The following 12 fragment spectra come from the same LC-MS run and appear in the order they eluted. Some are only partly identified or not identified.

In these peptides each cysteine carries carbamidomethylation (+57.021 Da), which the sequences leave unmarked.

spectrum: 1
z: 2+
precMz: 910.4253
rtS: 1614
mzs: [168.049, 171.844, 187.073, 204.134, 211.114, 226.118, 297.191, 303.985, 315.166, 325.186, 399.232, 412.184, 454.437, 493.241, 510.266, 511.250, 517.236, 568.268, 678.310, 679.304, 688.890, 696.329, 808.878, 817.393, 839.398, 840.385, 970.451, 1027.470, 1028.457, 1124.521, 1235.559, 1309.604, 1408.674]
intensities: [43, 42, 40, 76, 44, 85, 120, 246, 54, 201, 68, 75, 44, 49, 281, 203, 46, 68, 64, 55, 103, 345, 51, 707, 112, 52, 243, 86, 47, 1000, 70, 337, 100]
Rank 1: GEPGAVGQPGPP[+15.9949]GPSGEEGK
Confidence: doubtful, 35%
Interpreted peaks:
mz,ion
187.07,b(2)
204.13,y(2)
226.12,internal QP
315.17,y(3)-H2O
325.19,internal PGAV
412.18,b(5)
493.24,b(6)-H2O
510.27,internal PGAVGQ
511.25,b(6)
568.27,b(7)
678.31,b(8)-H2O
679.30,b(8)-NH3
696.33,b(8)
808.88,y(18)-NH3(2+)
817.39,y(18)(2+)
970.45,y(10)
1027.47,y(11)
1124.52,y(12)
1235.56,y(13)-NH3
1309.60,y(14)
1408.67,y(15)

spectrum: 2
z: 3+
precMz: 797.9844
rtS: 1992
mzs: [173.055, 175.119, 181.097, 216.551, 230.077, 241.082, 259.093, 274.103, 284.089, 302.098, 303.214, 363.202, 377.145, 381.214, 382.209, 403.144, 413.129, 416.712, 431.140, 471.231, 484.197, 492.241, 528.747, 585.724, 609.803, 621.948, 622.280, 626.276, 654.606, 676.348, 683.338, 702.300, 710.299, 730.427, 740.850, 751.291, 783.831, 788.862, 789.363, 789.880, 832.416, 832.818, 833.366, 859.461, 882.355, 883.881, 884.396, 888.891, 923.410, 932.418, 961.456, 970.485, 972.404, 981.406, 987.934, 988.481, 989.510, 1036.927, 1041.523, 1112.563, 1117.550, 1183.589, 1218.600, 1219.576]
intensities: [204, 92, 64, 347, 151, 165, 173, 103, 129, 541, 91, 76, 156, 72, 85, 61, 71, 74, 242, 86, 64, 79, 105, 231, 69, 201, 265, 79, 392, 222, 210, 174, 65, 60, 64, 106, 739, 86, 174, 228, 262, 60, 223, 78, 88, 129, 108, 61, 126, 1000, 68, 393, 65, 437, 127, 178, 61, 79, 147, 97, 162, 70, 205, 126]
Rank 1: DGEEPTVYS[+79.9663]DEEEPKDESTR
Confidence: fairly confident, 95%
Modifications: phosphorylation on S9
Precursor mass error: +1.6 ppm
Intensity explained: 50%
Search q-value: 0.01
Protein match: Membrane-associated progesterone receptor component 1 (PGRMC1, G5E5M5)
Species: Bos taurus
Interpreted peaks:
mz,ion
173.06,b(2)
175.12,y(1)
241.08,internal EE-H2O
259.09,internal EE
274.10,a(3)
284.09,b(3)-H2O
302.10,b(3)
363.20,y(3)
403.14,a(4)
413.13,b(4)-H2O
416.71,y(7)(2+)
431.14,b(4)
492.24,y(4)
702.30,y(12)-H3PO4(2+)
710.30,b(7)-H2O
751.29,y(12)(2+)
783.83,y(13)-H3PO4(2+)
832.42,y(7)
832.82,y(13)(2+)
833.37,y(14)-H3PO4(2+)
882.36,y(14)(2+)
883.88,y(15)-H3PO4(2+)
932.42,y(16)-H3PO4(2+)
961.46,y(8)
972.40,y(16)-H2O(2+)
981.41,y(16)(2+)
1036.93,y(17)-H2O(2+)

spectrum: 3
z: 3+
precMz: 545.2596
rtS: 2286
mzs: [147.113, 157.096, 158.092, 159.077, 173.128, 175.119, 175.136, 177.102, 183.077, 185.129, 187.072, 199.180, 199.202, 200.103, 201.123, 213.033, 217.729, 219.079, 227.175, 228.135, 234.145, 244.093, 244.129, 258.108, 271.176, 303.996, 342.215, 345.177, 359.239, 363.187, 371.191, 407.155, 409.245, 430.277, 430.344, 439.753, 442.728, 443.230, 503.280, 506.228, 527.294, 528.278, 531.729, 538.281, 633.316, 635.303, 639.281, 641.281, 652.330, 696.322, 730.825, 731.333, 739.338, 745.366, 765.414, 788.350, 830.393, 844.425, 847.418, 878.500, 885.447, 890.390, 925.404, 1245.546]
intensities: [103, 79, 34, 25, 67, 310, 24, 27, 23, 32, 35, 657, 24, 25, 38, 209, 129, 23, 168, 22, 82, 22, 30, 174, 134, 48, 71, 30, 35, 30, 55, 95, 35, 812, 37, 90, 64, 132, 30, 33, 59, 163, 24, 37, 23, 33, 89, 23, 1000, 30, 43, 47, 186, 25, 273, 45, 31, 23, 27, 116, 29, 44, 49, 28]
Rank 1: GVSLTNHHFYDESK
Confidence: fairly confident, 90%
Modifications: none
Precursor mass error: +2.3 ppm
Intensity explained: 13%
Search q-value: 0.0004
Protein match: Glucosidase 2 subunit beta (PRKCSH, Q28034)
Species: Bos taurus
Interpreted peaks:
mz,ion
147.11,y(1)
157.10,b(2)
234.15,y(2)
244.13,b(3)
345.18,y(3)-H2O
363.19,y(3)
639.28,y(10)(2+)
641.28,y(5)
730.83,y(12)-NH3(2+)
731.33,y(12)-NH3(2+) iso1
739.34,y(12)(2+)
788.35,y(6)
925.40,y(7)

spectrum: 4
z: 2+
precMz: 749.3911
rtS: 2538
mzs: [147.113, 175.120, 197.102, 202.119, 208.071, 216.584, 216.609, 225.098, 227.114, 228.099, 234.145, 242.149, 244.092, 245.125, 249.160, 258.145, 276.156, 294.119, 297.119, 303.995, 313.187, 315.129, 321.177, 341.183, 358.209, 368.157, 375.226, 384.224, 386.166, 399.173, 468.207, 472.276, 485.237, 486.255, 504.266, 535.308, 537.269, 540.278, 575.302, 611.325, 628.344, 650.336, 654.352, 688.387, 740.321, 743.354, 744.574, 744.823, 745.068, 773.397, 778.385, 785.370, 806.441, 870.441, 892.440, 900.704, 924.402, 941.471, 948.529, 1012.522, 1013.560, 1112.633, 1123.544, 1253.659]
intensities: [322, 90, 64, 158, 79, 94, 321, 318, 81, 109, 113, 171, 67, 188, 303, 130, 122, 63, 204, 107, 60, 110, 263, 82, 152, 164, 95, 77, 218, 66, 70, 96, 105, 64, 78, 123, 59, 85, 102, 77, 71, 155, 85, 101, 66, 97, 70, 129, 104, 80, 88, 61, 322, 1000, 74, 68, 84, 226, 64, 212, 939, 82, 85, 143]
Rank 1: SR[+0.9840]LQAAPGPM[+15.9949]PDLK
Confidence: tentative, 50%
Close rivals: SR[+0.9840]LQAAP[+15.9949]GPMPDLK, doubtful, 30%; SR[+0.9840]LQAAPGP[+15.9949]MPDLK, doubtful, 10%
Protein match: Microtubule-associated protein tau (MAPT, P29172)
Species: Bos taurus
Interpreted peaks for the first candidate:
mz,ion
147.11,y(1)
227.11,b(2)-H2O
228.10,b(2)-NH3
245.13,b(2)
313.19,internal LQA
341.18,b(3)-NH3
358.21,b(3)
375.23,y(3)
384.22,internal LQAA
399.17,internal PGPM[+15.9949]
472.28,y(4)
540.28,b(5)-NH3
611.33,b(6)-NH3
628.34,b(6)
773.40,y(7)
806.44,y(8)-CH4SO
870.44,y(8)
941.47,y(9)
1012.52,y(10)
1123.54,b(11)
1253.66,y(12)

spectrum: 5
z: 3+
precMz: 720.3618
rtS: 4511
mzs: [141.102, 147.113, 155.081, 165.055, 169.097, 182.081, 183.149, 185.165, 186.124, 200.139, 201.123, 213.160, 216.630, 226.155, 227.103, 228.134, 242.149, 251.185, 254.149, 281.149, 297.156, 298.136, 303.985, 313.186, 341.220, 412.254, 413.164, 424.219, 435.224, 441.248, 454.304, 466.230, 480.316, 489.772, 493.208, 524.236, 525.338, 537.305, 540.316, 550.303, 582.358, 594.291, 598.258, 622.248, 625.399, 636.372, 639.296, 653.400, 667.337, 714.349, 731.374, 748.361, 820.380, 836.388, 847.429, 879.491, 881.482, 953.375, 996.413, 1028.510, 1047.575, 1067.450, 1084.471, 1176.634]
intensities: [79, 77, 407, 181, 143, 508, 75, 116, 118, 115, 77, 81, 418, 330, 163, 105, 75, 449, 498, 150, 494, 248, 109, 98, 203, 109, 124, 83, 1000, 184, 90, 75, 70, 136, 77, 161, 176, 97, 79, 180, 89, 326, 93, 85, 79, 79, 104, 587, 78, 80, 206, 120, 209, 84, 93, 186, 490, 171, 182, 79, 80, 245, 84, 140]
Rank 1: LARPTDLNPLACTLECEGK isolated at M+1
Confidence: fairly confident, 90%
Modifications: only the fixed ones
Intensity explained: 16%
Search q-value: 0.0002
Protein match: Proenkephalin-A (PENK, P01211)
Species: Bos taurus
Interpreted peaks:
mz,ion
147.11,y(1)
186.12,y(2)-H2O
441.25,b(8)(2+)
489.77,b(9)(2+)
493.21,y(4)
537.31,b(10)-H2O(2+)
622.25,y(5)
639.30,y(11)(2+)
714.35,precursor-NH3(3+)
836.39,y(7)
881.48,b(8)
996.41,y(8)
1067.45,y(9)

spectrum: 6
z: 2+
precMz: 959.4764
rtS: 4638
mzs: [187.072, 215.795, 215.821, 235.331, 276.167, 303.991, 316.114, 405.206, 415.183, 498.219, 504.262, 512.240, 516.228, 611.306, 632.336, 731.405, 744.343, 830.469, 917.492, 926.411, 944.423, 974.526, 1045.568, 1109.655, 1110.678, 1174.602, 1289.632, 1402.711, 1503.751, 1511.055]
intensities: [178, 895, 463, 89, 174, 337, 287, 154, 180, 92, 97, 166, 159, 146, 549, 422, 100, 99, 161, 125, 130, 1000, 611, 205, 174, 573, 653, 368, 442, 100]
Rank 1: ADEVTLN[+0.9840]EAGSVVGAVETR
Confidence: confident, 99%
Modifications: deamidation on N7
Precursor mass error: +2.9 ppm
Intensity explained: 72%
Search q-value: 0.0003
Protein match: Paralemmin-1 (PALM, F1N3Q4)
Species: Bos taurus
Interpreted peaks:
mz,ion
187.07,b(2)
276.17,y(2)
316.11,b(3)
405.21,y(3)
415.18,b(4)
498.22,b(5)-H2O
516.23,b(5)
611.31,b(6)-H2O
632.34,y(6)
731.41,y(7)
744.34,b(7)
830.47,y(8)
917.49,y(9)
926.41,b(9)-H2O
944.42,b(9)
974.53,y(10)
1045.57,y(11)
1174.60,y(12)
1289.63,y(13)
1402.71,y(14)
1503.75,y(15)

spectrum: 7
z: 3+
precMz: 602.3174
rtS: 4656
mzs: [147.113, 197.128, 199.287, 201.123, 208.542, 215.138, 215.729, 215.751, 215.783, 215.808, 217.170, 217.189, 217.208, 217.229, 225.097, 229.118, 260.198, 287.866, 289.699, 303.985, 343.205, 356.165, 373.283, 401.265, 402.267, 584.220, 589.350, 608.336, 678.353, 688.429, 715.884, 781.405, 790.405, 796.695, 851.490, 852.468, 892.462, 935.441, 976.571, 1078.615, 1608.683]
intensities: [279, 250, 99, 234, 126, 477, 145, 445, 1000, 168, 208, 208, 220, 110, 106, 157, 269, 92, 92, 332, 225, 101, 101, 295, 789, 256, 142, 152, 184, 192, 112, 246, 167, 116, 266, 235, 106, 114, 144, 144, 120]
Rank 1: EIMSQHNIYVDTLLK isolated at M+1
Confidence: confident, 99%
Modifications: none
Intensity explained: 28%
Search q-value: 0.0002
Interpreted peaks:
mz,ion
147.11,y(1)
215.14,a(2)
260.20,y(2)
356.17,b(3)-H2O
373.28,y(3)
589.35,y(5)
608.34,y(10)(2+)
688.43,y(6)
715.88,y(12)(2+)
781.41,y(13)(2+)
851.49,y(7)
935.44,b(8)-H2O
1078.62,y(9)

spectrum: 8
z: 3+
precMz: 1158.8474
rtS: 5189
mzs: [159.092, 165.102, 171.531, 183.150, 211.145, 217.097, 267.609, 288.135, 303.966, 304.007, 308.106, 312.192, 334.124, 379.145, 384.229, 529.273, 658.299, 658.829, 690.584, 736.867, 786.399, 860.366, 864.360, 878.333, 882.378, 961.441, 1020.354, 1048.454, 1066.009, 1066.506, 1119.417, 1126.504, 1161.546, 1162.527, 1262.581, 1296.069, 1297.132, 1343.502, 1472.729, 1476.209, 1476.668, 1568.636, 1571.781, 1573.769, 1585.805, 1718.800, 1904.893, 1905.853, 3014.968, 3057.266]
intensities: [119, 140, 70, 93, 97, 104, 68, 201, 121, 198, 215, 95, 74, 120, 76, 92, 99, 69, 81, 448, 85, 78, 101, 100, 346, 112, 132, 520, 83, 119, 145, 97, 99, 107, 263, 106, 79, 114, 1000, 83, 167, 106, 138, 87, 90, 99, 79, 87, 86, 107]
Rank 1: FCASGPYVGEDCPQWM[+15.9949]VPITISTSEDSSHAK isolated at M+2
Confidence: leaning, 80%
Interpreted peaks:
mz,ion
159.09,imm W
183.15,internal PI-CO
211.15,internal PI
308.11,b(2)
312.19,internal PIT
334.12,internal WM[+15.9949]
379.15,b(3)
529.27,y(5)
658.30,internal PQWM[+15.9949]V
736.87,y(14)(2+)
786.40,y(15)(2+)
860.37,y(8)
864.36,b(8)-H2O
882.38,b(8)
961.44,y(9)
1048.45,y(10)
1161.55,y(11)
1262.58,y(12)
1296.07,y(23)(2+)
1343.50,b(12)
1472.73,y(14)
1568.64,b(14)
1571.78,y(15)
1718.80,y(16)
1904.89,y(17)

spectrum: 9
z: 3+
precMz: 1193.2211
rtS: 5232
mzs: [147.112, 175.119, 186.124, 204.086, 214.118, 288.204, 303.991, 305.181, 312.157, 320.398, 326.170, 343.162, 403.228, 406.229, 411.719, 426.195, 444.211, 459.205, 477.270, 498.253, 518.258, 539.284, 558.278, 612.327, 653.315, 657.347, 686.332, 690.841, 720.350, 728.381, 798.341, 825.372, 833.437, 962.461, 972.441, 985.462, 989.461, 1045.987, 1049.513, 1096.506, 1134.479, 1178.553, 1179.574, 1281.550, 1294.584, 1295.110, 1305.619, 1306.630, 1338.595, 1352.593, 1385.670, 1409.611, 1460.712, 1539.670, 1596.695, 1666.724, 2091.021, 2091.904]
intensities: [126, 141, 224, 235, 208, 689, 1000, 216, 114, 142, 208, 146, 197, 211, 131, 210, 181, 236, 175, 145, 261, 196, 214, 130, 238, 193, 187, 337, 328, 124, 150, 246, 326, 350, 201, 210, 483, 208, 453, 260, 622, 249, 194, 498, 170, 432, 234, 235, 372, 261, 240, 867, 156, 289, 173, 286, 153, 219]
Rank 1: VTEEVVANM[+15.9949]PEGLTPDLVQEACESELNEATGTK isolated at M+1
Confidence: confident, 98%
Modifications: oxidation on M9
Intensity explained: 41%
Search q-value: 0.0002
Protein match: Reticulon (RTN4, F1N405)
Species: Bos taurus
Interpreted peaks:
mz,ion
147.11,y(1)
305.18,y(3)
312.16,b(3)-H2O
326.17,internal PDL
406.23,y(4)
444.21,internal SELN
459.21,b(4)
477.27,y(5)
498.25,internal PEGLT
558.28,b(5)
657.35,b(6)
720.35,y(7)
728.38,b(7)
833.44,y(8)
972.44,b(9)-NH3
989.46,b(9)
1045.99,y(19)(2+)
1049.51,y(10)
1096.51,y(20)(2+)
1178.55,y(11)
1338.60,y(12)
1385.67,b(13)
1409.61,y(13)
1666.72,y(15)

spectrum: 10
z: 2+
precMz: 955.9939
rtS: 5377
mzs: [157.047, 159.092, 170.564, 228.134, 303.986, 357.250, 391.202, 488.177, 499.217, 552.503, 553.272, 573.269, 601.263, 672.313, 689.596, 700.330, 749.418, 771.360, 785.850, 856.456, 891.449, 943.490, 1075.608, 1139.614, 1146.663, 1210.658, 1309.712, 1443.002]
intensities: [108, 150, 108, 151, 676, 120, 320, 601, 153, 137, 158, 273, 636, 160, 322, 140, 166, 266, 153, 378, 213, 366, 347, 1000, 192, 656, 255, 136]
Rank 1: DEWGLVAPVSPGPLTPM[+15.9949]K isolated at M+1
Confidence: leaning, 70%
Close rivals: DEWGLVAPVSPGPLTP[+15.9949]MK isolated at M+1, doubtful, 15%
Protein match: Microtubule-associated protein (MAP2, F1MEW3)
Species: Bos taurus
Interpreted peaks for the first candidate:
mz,ion
159.09,imm W
391.20,y(3)
488.18,b(4)
573.27,a(5)
601.26,b(5)
700.33,b(6)
771.36,b(7)
856.46,y(8)
943.49,y(9)
1075.61,y(11)-CH4SO
1139.61,y(11)
1210.66,y(12)
1309.71,y(13)

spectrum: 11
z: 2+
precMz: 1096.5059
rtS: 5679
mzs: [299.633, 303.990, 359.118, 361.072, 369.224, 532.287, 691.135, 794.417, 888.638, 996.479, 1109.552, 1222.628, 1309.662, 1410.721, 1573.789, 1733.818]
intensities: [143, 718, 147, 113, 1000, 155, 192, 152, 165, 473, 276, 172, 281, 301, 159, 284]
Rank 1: DGEGVCYTSLISDVYYPPR isolated at M+1
Confidence: confident, 99%
Modifications: only the fixed ones
Intensity explained: 72%
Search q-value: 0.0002
Protein match: Reticulon (RTN1, E1BP30)
Species: Bos taurus
Interpreted peaks:
mz,ion
359.12,b(4)
369.22,y(3)
532.29,y(4)
794.42,y(6)
996.48,y(8)
1109.55,y(9)
1222.63,y(10)
1309.66,y(11)
1410.72,y(12)
1573.79,y(13)
1733.82,y(14)

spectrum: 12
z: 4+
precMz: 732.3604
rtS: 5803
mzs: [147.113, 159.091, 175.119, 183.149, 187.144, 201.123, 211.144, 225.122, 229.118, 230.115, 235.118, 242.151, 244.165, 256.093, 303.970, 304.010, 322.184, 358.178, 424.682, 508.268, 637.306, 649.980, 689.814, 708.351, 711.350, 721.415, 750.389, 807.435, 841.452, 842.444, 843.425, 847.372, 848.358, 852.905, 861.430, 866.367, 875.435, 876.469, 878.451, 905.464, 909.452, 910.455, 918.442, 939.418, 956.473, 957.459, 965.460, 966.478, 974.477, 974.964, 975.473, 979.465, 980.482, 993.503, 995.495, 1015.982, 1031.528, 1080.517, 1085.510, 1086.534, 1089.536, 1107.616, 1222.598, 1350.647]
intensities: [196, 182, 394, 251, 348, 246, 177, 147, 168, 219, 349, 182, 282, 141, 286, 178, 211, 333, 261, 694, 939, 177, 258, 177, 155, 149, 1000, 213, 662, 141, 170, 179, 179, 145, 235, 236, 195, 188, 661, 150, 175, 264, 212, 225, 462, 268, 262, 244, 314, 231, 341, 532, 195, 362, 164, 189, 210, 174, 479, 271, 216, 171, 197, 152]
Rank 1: HPNGTQETILLN[+0.9840]HTFNETQIEWFR
Confidence: doubtful, 35%
Close rivals: HPN[+0.9840]GTQETILLNHTFNETQIEWFR, doubtful, 35%
Interpreted peaks for the first candidate:
mz,ion
159.09,imm W
175.12,y(1)
201.12,internal LN[+0.9840]-CO
229.12,internal LN[+0.9840]
230.12,internal TQ
235.12,b(2)
242.15,internal QI
322.18,y(2)
424.68,b(8)-NH3(2+)
508.27,y(3)
637.31,y(4)
649.98,b(17)(3+)
750.39,y(5)
847.37,b(8)-H2O
848.36,b(8)-NH3
852.91,b(15)(2+)
861.43,y(6)-NH3
878.45,y(6)
909.45,y(14)-H2O(2+)
918.44,y(14)(2+)
965.46,b(17)-H2O(2+)
966.48,y(15)-NH3(2+)
974.48,b(17)(2+)
974.96,y(15)(2+)
975.47,y(15)(2+) iso1
1015.98,b(18)-H2O(2+)
1031.53,y(16)(2+)
1080.52,b(19)-NH3(2+)
1222.60,y(9)

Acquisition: The sample derives from Bos taurus. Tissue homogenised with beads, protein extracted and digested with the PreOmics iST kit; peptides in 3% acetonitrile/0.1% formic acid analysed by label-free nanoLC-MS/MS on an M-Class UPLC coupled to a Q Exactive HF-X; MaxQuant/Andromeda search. Conditions of this sample: material: hypothalamic arcuate nucleus. Enzymatic digestion was performed using trypsin. The peptide ions were fragmented by HCD.